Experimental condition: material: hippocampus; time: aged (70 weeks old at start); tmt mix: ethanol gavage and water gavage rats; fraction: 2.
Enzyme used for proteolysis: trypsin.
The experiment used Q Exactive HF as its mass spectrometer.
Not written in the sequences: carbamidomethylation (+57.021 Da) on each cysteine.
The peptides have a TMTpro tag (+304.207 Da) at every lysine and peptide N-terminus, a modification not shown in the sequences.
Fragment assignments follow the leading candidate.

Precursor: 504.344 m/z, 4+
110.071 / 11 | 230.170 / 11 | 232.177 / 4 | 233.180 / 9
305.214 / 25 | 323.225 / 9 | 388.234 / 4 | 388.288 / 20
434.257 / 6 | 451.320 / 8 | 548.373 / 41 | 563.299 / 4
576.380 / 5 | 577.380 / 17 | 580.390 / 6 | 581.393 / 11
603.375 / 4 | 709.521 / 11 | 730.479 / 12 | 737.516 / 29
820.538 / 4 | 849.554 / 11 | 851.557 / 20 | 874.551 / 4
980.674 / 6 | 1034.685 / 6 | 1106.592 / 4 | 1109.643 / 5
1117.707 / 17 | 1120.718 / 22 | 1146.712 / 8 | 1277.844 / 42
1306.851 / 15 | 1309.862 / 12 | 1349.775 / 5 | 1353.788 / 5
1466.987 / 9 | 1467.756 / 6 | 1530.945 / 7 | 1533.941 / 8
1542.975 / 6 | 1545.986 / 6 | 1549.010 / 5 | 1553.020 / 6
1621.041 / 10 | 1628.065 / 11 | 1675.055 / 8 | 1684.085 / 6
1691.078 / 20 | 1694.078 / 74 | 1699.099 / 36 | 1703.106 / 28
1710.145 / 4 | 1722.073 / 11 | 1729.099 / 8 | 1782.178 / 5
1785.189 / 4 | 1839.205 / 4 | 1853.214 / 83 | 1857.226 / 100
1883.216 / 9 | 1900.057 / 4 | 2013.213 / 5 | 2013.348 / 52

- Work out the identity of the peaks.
  451.320 y1, 548.373 y2, 980.674 y3, 1277.844 y6, 737.516 b1, 1034.685 b4, 1466.987 b5, 709.521 a1, 305.214 cleaved tag

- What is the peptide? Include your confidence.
  KPTVKPK
Confidence: near certain